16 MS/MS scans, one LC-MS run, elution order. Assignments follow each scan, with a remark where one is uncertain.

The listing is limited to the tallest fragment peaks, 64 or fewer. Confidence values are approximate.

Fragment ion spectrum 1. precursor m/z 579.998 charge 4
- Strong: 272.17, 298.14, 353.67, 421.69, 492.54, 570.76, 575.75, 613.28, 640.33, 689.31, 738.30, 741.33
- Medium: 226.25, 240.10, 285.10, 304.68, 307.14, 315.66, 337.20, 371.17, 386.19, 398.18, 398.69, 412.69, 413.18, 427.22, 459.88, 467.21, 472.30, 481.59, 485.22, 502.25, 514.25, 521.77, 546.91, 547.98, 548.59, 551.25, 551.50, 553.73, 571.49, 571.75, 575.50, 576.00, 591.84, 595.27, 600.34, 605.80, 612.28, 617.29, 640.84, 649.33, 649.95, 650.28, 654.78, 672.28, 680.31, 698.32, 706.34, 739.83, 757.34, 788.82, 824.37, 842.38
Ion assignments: 738.30 is y11(2+) | 689.31 is y5-NH3 | 272.17 is y2 | 575.75 is precursor-NH3(4+) | 353.67 is y5(2+) | 570.76 is y8(2+) | 492.54 is y11(3+) | 741.33 is b6 | 613.28 is b5 | 421.69 is b7(2+) | 298.14 is b5-H2O(2+) | 371.17 is b6(2+) | 576.00 is precursor-NH3(4+) 13C | 575.50 is precursor-H2O(4+) | 307.14 is b5(2+) | 485.22 is b4 | 285.10 is b2 | 521.77 is y8-H3PO4(2+) | 304.68 is y5-H3PO4(2+) | 467.21 is b4-H2O | 398.18 is b3 | 842.38 is b7 | 757.34 is b13-H3PO4(2+) | 413.18 is b7-NH3(2+) | 739.83 is y12-H3PO4(2+) | 788.82 is y12(2+) | 706.34 is y5 | 595.27 is b5-H2O | 612.28 is y9-H3PO4(2+) | 412.69 is b7-H2O(2+) | 824.37 is b7-H2O
Ranked matches:
* HM[Oxidation]LSQQTPGT[Phospho]PRT[Phospho]PRT[Phospho]PR (prob. 99%)
Intensity explained: 68%
Protein match: UDP-galactose transporter 1 (UDP-GALT1, Q9C521)
Species: Arabidopsis thaliana

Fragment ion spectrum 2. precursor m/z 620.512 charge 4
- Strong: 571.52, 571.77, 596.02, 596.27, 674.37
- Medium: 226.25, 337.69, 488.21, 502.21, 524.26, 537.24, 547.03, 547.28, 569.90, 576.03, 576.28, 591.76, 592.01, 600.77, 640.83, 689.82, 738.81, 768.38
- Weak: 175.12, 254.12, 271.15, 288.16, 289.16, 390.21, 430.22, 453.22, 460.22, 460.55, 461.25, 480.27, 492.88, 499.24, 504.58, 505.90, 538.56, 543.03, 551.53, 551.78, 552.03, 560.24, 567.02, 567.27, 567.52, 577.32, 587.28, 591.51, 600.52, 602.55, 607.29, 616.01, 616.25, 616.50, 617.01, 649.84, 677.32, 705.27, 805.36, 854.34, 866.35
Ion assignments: 596.27 is precursor-H3PO4(4+) 13C | 596.02 is precursor-H3PO4(4+) | 674.37 is y6 | 689.82 is y12-H3PO4(2+) | 524.26 is b5-H3PO4 | 502.21 is b8(2+) | 337.69 is y6(2+) | 738.81 is y12(2+) | 768.38 is b7-H3PO4 | 866.35 is b7 | 616.50 is precursor-NH3(4+) 13C | 453.22 is b8-H3PO4(2+) | 602.55 is b14(3+) | 271.15 is b2 | 616.25 is precursor-NH3(4+) | 616.01 is precursor-H2O(4+) | 254.12 is b2-NH3 | 538.56 is y13(3+) | 854.34 is b14-H3PO4(2+) | 577.32 is y5 | 499.24 is y8(2+) | 175.12 is y1 | 492.88 is y12(3+) | 289.16 is y5(2+) | 480.27 is y4
Ranked matches:
* NRPSS[Phospho]PFHPSQS[Phospho]RS[Phospho]PPPHAR (prob. 40%)
* NRPSS[Phospho]PFHPS[Phospho]QSRS[Phospho]PPPHAR (prob. 25%)
* NRPS[Phospho]SPFHPSQS[Phospho]RS[Phospho]PPPHAR (prob. 15%)
* NRPS[Phospho]SPFHPS[Phospho]QSRS[Phospho]PPPHAR (prob. 5%)

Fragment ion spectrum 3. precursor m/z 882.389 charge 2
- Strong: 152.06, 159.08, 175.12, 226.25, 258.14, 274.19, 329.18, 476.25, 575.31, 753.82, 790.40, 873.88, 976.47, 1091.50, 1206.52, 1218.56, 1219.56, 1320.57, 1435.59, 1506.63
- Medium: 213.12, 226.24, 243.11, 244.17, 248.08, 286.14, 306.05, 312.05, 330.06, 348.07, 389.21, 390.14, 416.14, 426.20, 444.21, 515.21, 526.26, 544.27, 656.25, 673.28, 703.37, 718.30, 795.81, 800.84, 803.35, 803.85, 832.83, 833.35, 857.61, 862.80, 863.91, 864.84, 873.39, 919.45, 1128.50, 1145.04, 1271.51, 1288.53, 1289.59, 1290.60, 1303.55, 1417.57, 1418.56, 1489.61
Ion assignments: 1091.50 is y10 | 258.14 is b3 | 476.25 is y4 | 274.19 is y2 | 1435.59 is y13 | 1506.63 is y14 | 790.40 is y7 | 1206.52 is y11 | 976.47 is y9 | 1320.57 is y12 | 575.31 is y5 | 175.12 is y1 | 753.82 is y14(2+) | 159.08 is b2 | 873.88 is precursor-NH3(2+) | 329.18 is b4 | 803.85 is y15(2+) 13C | 919.45 is y8 | 803.35 is y15(2+) | 873.39 is precursor-H2O(2+) | 703.37 is y6 | 444.21 is b5 | 389.21 is y3 | 673.28 is b7 | 416.14 is int ADND | 286.14 is int VAD | 1489.61 is y14-NH3 | 1418.56 is y13-NH3 | 718.30 is y13(2+) | 426.20 is b5-H2O | 1288.53 is b13 | 1417.57 is y13-H2O | 656.25 is b7-NH3 | 1271.51 is b13-NH3
Ranked matches:
* SAVADNDN[Deamidated]GESQVSDVR (prob. 99%)
Intensity explained: 66%

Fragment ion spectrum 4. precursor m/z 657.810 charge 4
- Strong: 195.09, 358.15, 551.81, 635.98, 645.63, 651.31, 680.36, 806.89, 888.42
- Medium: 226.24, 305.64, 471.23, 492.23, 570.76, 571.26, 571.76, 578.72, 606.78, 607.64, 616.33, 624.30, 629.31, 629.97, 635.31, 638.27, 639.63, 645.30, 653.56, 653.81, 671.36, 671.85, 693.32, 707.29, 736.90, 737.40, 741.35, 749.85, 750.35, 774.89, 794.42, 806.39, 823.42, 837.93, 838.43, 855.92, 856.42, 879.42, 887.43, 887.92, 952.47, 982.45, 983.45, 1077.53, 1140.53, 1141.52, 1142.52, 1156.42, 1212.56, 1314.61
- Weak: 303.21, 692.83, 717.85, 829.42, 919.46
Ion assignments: 551.81 is y11(2+) | 680.36 is y13(2+) | 616.33 is y12(2+) | 838.43 is y16(2+) 13C | 837.93 is y16(2+) | 737.40 is y14(2+) 13C | 794.42 is y15(2+) | 671.85 is y13-NH3(2+) | 1156.42 is b10 | 736.90 is y14(2+) | 638.27 is b5 | 653.56 is precursor-NH3(4+) | 635.31 is y18(3+) | 653.81 is precursor-NH3(4+) 13C | 707.29 is b6-H2O | 578.72 is b10(2+) | 952.47 is y18(2+) | 671.36 is y13-H2O(2+) | 1314.61 is precursor(2+) | 829.42 is y16-NH3(2+)
Ranked matches:
* S[Phospho]RSNLSNN[Deamidated]SDIQEPGRPPAGHSVK (prob. 55%)
* S[Phospho]RSNLSN[Deamidated]NSDIQEPGRPPAGHSVK (prob. 30%)

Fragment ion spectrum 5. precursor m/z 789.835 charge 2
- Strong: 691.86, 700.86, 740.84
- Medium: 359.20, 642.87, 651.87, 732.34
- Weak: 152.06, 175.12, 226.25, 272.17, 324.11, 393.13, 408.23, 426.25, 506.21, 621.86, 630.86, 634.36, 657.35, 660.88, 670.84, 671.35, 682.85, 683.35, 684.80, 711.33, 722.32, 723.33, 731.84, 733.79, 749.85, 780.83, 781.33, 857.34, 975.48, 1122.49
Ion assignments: 740.84 is precursor-H3PO4(2+) | 359.20 is y3 | 975.48 is y8 | 506.21 is b4-H3PO4 | 175.12 is y1 | 781.33 is precursor-H2O(2+) 13C | 780.83 is precursor-H2O(2+) | 1122.49 is b9-H3PO4 | 324.11 is b2 | 393.13 is b3-H3PO4 | 657.35 is y11-H3PO4(2+) | 722.32 is y6 | 857.34 is b6
Ranked matches:
* S[Phospho]RS[Phospho]LPRPVS[Phospho]PSR (prob. 95%)
Intensity explained: 45%

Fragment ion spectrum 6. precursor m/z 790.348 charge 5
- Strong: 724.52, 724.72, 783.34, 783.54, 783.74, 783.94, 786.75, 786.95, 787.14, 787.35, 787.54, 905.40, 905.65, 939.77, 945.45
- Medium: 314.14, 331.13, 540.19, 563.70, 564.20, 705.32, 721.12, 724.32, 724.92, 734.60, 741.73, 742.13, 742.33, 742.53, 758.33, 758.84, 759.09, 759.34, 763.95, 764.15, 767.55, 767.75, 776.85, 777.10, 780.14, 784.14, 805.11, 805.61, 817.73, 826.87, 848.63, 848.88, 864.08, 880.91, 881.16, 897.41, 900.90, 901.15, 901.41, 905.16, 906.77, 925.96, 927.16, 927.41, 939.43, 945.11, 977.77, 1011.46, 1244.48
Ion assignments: no ion series assigned
Ranked matches: unassigned

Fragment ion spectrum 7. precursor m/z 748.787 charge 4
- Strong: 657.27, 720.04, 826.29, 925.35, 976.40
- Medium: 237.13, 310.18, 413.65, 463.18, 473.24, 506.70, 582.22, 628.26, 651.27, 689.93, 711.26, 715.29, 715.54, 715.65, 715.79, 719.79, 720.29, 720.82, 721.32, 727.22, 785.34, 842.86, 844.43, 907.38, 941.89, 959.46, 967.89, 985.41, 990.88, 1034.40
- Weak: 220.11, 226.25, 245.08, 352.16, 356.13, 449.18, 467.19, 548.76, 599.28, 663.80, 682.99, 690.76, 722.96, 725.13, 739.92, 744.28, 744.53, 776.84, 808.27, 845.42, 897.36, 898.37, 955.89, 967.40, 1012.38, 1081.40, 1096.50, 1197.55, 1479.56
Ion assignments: 826.29 is b7 | 925.35 is b8 | 985.41 is y17-H3PO4(2+) | 413.65 is b7(2+) | 237.13 is b2 | 711.26 is b6 | 1034.40 is y17(2+) | 941.89 is y16-H3PO4(2+) | 310.18 is y2 | 473.24 is y3 | 990.88 is y16(2+) | 463.18 is b8(2+) | 582.22 is b5 | 506.70 is b9(2+) | 689.93 is y17(3+) | 1012.38 is b9 | 808.27 is b7-H2O | 898.37 is y15-H3PO4(2+) | 744.53 is precursor-NH3(4+) | 897.36 is a8 | 356.13 is b6(2+) | 722.96 is y18(3+) | 352.16 is b3 | 744.28 is precursor-H2O(4+) | 245.08 is int DE | 467.19 is b4 | 1081.40 is b10-H2O | 449.18 is b4-H2O
Ranked matches:
* VHDDDEDVSSEDEN[Deamidated]ETHNS[Phospho]NAVYYK (prob. 45%)
* VHDDDEDVSSEDENETHN[Deamidated]S[Phospho]NAVYYK (prob. 35%)
* VHDDDEDVSSEDENETHNS[Phospho]N[Deamidated]AVYYK (prob. 5%)

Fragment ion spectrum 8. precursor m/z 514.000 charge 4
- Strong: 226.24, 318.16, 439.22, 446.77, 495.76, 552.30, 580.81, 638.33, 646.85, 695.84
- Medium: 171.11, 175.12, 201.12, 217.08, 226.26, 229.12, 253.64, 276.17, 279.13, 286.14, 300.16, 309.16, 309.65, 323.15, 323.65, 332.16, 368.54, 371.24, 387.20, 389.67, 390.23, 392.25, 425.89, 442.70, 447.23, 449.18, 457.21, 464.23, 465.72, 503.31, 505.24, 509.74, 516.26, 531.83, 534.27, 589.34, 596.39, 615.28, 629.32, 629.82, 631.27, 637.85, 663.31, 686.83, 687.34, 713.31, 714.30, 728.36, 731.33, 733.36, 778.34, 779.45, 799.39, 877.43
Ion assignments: 495.76 is y8(2+) | 580.81 is y10(2+) | 638.33 is y11(2+) | 695.84 is y12(2+) | 552.30 is y9(2+) | 439.22 is y7(2+) | 446.77 is y8-H3PO4(2+) | 646.85 is y12-H3PO4(2+) | 589.34 is y11-H3PO4(2+) | 390.23 is y7-H3PO4(2+) | 371.24 is y3 | 531.83 is y10-H3PO4(2+) | 596.39 is y5 | 389.67 is b7(2+) | 687.34 is y12-H2O(2+) 13C | 332.16 is b6(2+) | 686.83 is y12-H2O(2+) | 175.12 is y1 | 779.45 is y7-H3PO4 | 534.27 is b5 | 778.34 is b7 | 516.26 is b5-H2O | 323.65 is b6-NH3(2+) | 276.17 is b2 | 425.89 is y11(3+) | 629.82 is y11-NH3(2+) | 217.08 is int SE | 503.31 is y9-H3PO4(2+) | 286.14 is int N[Deamidated]GL | 663.31 is b6 | 323.15 is b6-H2O(2+) | 464.23 is y12(3+) | 447.23 is b4 | 509.74 is precursor-NH3(4+) | 877.43 is y7 | 368.54 is y9(3+) | 171.11 is int GL | 387.20 is int KGNS | 629.32 is y11-H2O(2+)
Ranked matches:
* FKGNSEDN[Deamidated]GLINS[Phospho]PKPVR (prob. 90%)
Intensity explained: 71%

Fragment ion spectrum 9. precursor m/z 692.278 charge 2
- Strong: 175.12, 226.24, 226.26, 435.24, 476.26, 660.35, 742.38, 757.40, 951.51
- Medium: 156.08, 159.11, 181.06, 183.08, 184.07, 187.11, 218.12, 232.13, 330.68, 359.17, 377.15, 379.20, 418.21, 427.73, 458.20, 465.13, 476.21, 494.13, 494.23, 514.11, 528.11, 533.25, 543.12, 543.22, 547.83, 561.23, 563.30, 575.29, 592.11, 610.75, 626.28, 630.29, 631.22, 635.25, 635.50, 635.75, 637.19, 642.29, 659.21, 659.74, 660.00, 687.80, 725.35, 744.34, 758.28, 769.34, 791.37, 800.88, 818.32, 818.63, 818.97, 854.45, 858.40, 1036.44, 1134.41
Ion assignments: 725.35 is y7 | 232.13 is y2 | 1134.41 is b11-H2O | 659.21 is b6 | 561.23 is b6-H3PO4 | 626.28 is y6 | 758.28 is b7
Ranked matches:
* SSS[Phospho]PGYVGSYSVN (prob. 40%)
* SS[Phospho]SPGYVGSYSVN (prob. 10%)
* S[Phospho]SSPGYVGSYSVN (prob. 5%)

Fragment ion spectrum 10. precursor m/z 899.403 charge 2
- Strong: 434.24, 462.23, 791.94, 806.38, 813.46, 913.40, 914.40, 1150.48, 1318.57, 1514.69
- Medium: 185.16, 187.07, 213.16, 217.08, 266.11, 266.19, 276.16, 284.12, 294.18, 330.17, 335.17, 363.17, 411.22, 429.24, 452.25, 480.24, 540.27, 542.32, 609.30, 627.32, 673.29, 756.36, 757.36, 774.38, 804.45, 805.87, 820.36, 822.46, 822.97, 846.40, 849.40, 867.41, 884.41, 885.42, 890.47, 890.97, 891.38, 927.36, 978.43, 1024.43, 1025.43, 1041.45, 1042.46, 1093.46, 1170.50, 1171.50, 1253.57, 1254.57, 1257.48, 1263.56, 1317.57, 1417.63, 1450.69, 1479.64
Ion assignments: 806.38 is y13(2+) 13C | 1318.57 is y10 13C | 914.40 is y7 13C | 913.40 is y7 | 462.23 is b5-H2O | 1171.50 is y9 13C | 1317.57 is y10 | 805.87 is y13(2+) | 480.24 is b5 | 1042.46 is y8 13C | 266.11 is b3-H2O | 1170.50 is y9 | 363.17 is b4-H2O | 1254.57 is y10-CH4SO 13C | 849.40 is y7-CH4SO | 1041.45 is y8 | 1025.43 is y8-NH3 13C | 627.32 is b6 | 1024.43 is y8-NH3 | 885.42 is b8 13C | 294.18 is int PPV | 187.07 is b2 | 284.12 is b3 | 884.41 is b8 | 1253.57 is y10-CH4SO | 276.16 is y2 | 757.36 is b7 13C | 756.36 is b7 | 540.27 is y4 | 609.30 is b6-H2O | 452.25 is a5
Ranked matches:
* EGPPVFEQPEM[Oxidation]TYEK as its M+1 isotope (prob. 85%)
* EGPPVFEQ[Deamidated]PEM[Oxidation]TYEK (prob. 5%)
Intensity explained: 53%

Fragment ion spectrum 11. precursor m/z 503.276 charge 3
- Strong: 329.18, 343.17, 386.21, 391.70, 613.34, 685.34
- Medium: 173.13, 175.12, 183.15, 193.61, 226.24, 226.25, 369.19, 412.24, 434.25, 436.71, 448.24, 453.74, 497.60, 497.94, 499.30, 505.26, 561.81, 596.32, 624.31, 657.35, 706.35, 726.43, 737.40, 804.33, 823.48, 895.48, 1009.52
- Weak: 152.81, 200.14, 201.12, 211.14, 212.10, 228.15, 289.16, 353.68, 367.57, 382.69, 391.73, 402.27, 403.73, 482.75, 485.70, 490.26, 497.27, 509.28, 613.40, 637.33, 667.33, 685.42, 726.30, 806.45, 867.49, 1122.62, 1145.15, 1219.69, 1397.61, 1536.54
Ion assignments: 685.34 is b7 | 613.34 is y5 | 386.21 is y3 | 343.17 is b7(2+) | 391.70 is b8(2+) | 505.26 is b10(2+) | 726.43 is y6 | 412.24 is y7(2+) | 499.30 is y4 | 823.48 is y7 | 175.12 is y1 | 561.81 is b11(2+) | 183.15 is int PL-CO | 1009.52 is b10 | 895.48 is b9 | 448.24 is b9(2+) | 369.19 is y3-NH3 | 596.32 is y5-NH3 | 497.94 is precursor-NH3(3+) 13C | 497.60 is precursor-NH3(3+) | 193.61 is y3(2+) | 657.35 is a7 | 211.14 is int PL | 403.73 is y7-NH3(2+) | 806.45 is y7-NH3 | 667.33 is b7-H2O | 289.16 is y2 | 867.49 is a9 | 212.10 is int PN | 497.27 is precursor-H2O(3+) | 228.15 is b2 | 382.69 is b8-H2O(2+)
Ranked matches:
* RAPS[Dehydrated]FSGPLNLPNR (prob. 45%)
* RAPSFS[Dehydrated]GPLNLPNR (prob. 45%)

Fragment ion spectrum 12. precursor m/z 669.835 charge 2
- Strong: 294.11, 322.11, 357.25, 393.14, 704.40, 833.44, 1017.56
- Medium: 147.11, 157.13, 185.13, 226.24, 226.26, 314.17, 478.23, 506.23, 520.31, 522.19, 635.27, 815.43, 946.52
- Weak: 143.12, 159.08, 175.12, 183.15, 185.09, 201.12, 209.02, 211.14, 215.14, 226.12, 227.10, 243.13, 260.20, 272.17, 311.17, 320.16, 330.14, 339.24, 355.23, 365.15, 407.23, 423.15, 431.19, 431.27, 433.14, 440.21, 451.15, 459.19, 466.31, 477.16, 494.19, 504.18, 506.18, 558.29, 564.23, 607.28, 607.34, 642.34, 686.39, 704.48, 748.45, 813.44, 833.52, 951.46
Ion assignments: 704.40 is y6 | 393.14 is b4 | 833.44 is y7 | 322.11 is b3 | 294.11 is a3 | 357.25 is y3 | 1017.56 is y9 | 946.52 is y8 | 506.23 is b5 | 815.43 is y7-H2O | 157.13 is int IA-CO | 147.11 is y1 | 520.31 is y4 | 185.13 is int IA | 478.23 is a5 | 314.17 is int AIE | 635.27 is b6 | 183.15 is int PI-CO | 211.14 is int PI | 607.28 is a6 | 365.15 is a4 | 243.13 is int IE | 607.34 is y5 | 260.20 is y2 | 355.23 is int GIAI | 339.24 is y3-H2O | 185.09 is int PS | 227.10 is int EP | 558.29 is int PSYPI | 209.02 is b2 | 215.14 is int IE-CO | 686.39 is y6-H2O
Ranked matches:
* C[Trioxidation]GIAIEPSYPIK (prob. 85%)
Intensity explained: 88%

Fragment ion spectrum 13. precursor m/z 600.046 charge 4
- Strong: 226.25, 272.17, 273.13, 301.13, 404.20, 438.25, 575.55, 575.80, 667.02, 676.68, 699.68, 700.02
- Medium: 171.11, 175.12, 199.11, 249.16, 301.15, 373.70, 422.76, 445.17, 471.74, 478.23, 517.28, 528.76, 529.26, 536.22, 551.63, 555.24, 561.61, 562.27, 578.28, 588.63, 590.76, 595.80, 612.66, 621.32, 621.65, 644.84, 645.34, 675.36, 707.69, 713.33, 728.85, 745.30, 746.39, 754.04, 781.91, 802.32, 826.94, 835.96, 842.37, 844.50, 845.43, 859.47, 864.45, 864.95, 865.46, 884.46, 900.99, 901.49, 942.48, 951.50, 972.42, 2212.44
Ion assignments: 301.13 is b2 | 272.17 is y2 | 700.02 is y19(3+) 13C | 273.13 is a2 | 575.55 is precursor-H3PO4(4+) | 575.80 is precursor-H3PO4(4+) 13C | 699.68 is y19(3+) | 438.25 is y4-H3PO4 | 621.65 is b17(3+) 13C | 471.74 is y8(2+) | 621.32 is b17(3+) | 422.76 is y8-H3PO4(2+) | 536.22 is y4 | 844.50 is y8-H3PO4 | 754.04 is y20(3+) | 942.48 is y8 | 199.11 is int PT | 445.17 is int PTMN[Deamidated] | 175.12 is y1 | 951.50 is y18-H3PO4(2+) | 171.11 is int VA | 551.63 is y15(3+) | 802.32 is b7 | 901.49 is y17-H3PO4(2+) 13C | 972.42 is b9 | 845.43 is y7 | 590.76 is b11(2+) | 884.46 is y16(2+) | 555.24 is b10(2+) | 826.94 is y15(2+) | 900.99 is y17-H3PO4(2+) | 644.84 is y11(2+) | 745.30 is b6
Ranked matches:
* HYPTMN[Deamidated]GVAHAFKPPLVPS[Phospho]PR (prob. 90%)
Intensity explained: 64%

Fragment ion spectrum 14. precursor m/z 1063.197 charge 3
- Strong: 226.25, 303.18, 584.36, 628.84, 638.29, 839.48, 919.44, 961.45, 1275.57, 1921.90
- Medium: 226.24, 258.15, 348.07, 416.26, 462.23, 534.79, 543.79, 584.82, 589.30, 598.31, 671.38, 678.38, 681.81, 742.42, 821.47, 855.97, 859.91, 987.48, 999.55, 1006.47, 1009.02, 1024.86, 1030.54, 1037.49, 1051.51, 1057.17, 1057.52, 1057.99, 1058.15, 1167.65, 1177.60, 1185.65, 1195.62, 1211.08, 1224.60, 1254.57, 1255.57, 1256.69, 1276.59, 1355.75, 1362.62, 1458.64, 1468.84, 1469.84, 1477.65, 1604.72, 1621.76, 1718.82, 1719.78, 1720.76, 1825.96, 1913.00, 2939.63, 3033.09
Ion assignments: 584.36 is y5 | 638.29 is y12(2+) | 303.18 is y2 | 628.84 is b14(2+) | 839.48 is y8 | 1275.57 is y12 | 999.55 is b11 | 1256.69 is b14 | 678.38 is b15(2+) | 1057.17 is precursor-H2O(3+) | 534.79 is b12-H2O(2+) | 1177.60 is y12-H3PO4 | 1355.75 is b15 | 1913.00 is b20 | 589.30 is y12-H3PO4(2+) | 1030.54 is precursor-H3PO4(3+) | 1185.65 is b13 | 821.47 is y8-H2O | 671.38 is y6 | 584.82 is b13-NH3(2+) | 1057.52 is precursor-NH3(3+) | 855.97 is b18(2+) | 1477.65 is y14 | 1825.96 is b19 | 742.42 is b8 | 1362.62 is y13 | 1006.47 is y9 | 1469.84 is b16 13C | 258.15 is int SAV | 681.81 is y13(2+) | 416.26 is y3 | 543.79 is b12(2+) | 1167.65 is b13-H2O | 1621.76 is y16-H3PO4 | 1051.51 is y20(2+) | 1468.84 is b16
Ranked matches:
* SATGKPLSSAVSVAVLNQDSPN[Deamidated]GS[Phospho]PASPAIQR (prob. 90%)
Intensity explained: 53%

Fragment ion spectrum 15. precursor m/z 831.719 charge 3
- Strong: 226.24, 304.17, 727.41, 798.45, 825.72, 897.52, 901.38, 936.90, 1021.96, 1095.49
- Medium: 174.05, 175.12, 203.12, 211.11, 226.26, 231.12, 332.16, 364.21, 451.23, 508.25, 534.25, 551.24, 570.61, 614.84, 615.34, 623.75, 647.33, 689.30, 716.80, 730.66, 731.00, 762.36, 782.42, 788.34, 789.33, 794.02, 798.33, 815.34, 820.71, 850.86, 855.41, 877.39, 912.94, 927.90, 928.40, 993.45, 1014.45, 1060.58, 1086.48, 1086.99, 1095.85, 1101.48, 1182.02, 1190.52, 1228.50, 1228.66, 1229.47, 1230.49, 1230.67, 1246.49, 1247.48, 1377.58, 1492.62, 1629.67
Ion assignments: 1095.49 is b19(2+) | 304.17 is b2 | 936.90 is y16(2+) | 1021.96 is y18(2+) | 825.72 is precursor-H2O(3+) | 901.38 is y15(2+) | 731.00 is y19(3+) 13C | 993.45 is y17(2+) | 815.34 is y13(2+) | 730.66 is y19(3+) | 877.39 is y7 | 175.12 is y1 | 1377.58 is y11 | 1014.45 is y8 | 647.33 is y5 | 850.86 is y14(2+) | 508.25 is b4 | 762.36 is y6 | 451.23 is b3 | 1086.99 is y19-NH3(2+) | 1492.62 is y12 | 1629.67 is y13 | 551.24 is y9(2+) | 794.02 is y20(3+) | 928.40 is y16-H2O(2+) 13C | 689.30 is y11(2+) | 1190.52 is y20(2+) | 1101.48 is y9 | 1182.02 is y20-NH3(2+) | 1086.48 is b19-H2O(2+) | 927.90 is y16-H2O(2+) | 534.25 is y4
Ranked matches:
* IW[Trp->Kynurenin]FGIATAHDFESHDDITEER (prob. 90%)
Intensity explained: 54%

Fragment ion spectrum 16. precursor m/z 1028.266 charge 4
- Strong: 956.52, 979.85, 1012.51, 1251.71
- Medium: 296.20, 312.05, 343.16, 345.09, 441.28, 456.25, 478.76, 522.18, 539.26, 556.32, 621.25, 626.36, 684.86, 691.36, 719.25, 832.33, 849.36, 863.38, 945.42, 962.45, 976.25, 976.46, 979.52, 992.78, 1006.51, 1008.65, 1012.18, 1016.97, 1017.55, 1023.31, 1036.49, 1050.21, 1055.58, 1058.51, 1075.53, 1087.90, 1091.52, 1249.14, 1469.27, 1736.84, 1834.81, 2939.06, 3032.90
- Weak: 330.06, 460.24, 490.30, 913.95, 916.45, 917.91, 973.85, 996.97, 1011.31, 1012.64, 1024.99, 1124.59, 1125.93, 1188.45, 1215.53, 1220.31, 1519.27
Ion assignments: 1012.51 is y27(3+) | 1075.53 is b9 | 962.45 is b8 | 441.28 is y4-H3PO4 | 1050.21 is y28(3+) | 945.42 is b8-NH3 | 691.36 is int PPYPVH | 849.36 is b7 | 1469.27 is y27-H3PO4(2+) | 1058.51 is b9-NH3 | 1087.90 is y29(3+) | 456.25 is int NDLL | 832.33 is b7-NH3 | 343.16 is int NDL | 522.18 is int DYEN | 556.32 is y10-H3PO4(2+) | 719.25 is b6-NH3 | 539.26 is y4 | 621.25 is b5
Ranked matches:
* VDYENDLLLPPYPVHPPLSLGLDNNN[Deamidated]GYLSHLPS[Phospho]KK (prob. 30%)
* VDYENDLLLPPYPVHPPLSLGLDNNNGYLSHLPS[Phospho]KK as its M+1 isotope (prob. 10%)
* VDYENDLLLPPYPVHPPLSLGLDNNNGYLSHIPS[Phospho]KK as its M+1 isotope (prob. 10%)
* VDYENDLLLPPYPVHPPLSLGLDN[Deamidated]NNGYLSHLPS[Phospho]KK (prob. 5%)

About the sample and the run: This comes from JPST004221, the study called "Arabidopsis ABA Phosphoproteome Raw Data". Sampled organism(s): Arabidopsis thaliana. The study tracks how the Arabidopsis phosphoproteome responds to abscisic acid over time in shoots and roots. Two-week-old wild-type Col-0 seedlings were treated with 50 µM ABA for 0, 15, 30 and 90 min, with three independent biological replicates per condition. Sample details: strain: Col-0; genotype: wild type; material: shoot; treatment: abscisic acid (ABA); dose: 50 µM; time: 90 min; extract: phosphopeptide enrichment (HAMMOC). Cleaved with trypsin. The instrument in this experiment was Q Exactive; ions were fragmented by HCD.